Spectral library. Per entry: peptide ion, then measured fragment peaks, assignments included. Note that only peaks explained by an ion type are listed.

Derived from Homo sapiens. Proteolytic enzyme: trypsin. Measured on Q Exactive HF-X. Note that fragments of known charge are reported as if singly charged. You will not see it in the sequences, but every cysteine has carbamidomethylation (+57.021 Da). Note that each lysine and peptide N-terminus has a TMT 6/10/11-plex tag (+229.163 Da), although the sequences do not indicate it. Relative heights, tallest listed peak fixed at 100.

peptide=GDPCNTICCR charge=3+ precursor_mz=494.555
- (823.3546) 10 (y6)
- (806.3300) 7 (y6-NH3)
- (773.3450) 6 (b5)
- (709.3121) 11 (y5)
- (659.3026) 12 (b4)
- (631.3076) 7 (a4)
- (608.2646) 24 (y4)
- (499.2715) 15 (b3)
- (478.1538) 10 (y3-NH3)
- (402.2187) 100 (b2)
- (335.1494) 8 (y2)
- (318.1229) 7 (y2-NH3)
- (230.1702) 53 (whole tag)
- (175.1190) 46 (y1)
- (158.0925) 9 (y1-NH3)
- (133.0430) 17 (immonium C(cam))
- (112.0869) 6 (immonium R-NH3)
Chance of being right: 0.99

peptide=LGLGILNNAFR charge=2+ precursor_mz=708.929
- (1416.8524) 100 (prec)
- (1095.6710) 3 (b9)
- (1074.6060) 20 (y10)
- (1024.6346) 4 (b8)
- (910.5922) 5 (b7)
- (904.5020) 8 (y8)
- (796.5485) 7 (b6)
- (734.3958) 4 (y6)
- (700.4163) 4 (prec-NH3^2)
- (683.4661) 20 (b5)
- (655.4710) 6 (a5)
- (570.3817) 14 (b4)
- (513.3607) 5 (b3)
- (485.3641) 5 (a3)
- (400.2755) 13 (b2)
- (343.2538) 13 (b1)
- (315.2590) 11 (a1)
- (305.1606) 4 (y2-NH3)
- (230.1701) 73 (whole tag)
- (228.1346) 4 (int. GLG)
- (175.1190) 29 (y1)
- (158.0924) 10 (y1-NH3)
- (120.0807) 30 (immonium F)
- (112.0867) 3 (immonium R-NH3)
Chance of being right: 0.99

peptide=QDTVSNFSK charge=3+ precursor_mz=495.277
- (874.4448) 5 (b6)
- (794.4253) 5 (y5-NH3)
- (760.4047) 8 (b5)
- (742.3924) 7 (b5-H2O)
- (673.3717) 13 (b4)
- (645.3780) 6 (a4)
- (610.3762) 18 (y3)
- (574.3033) 48 (b3)
- (556.2933) 10 (b3-H2O)
- (473.2558) 34 (b2)
- (463.3077) 60 (y2)
- (376.2757) 95 (y1)
- (358.2285) 12 (b1)
- (230.1701) 100 (whole tag)
- (120.0808) 45 (immonium F)
Chance of being right: 0.99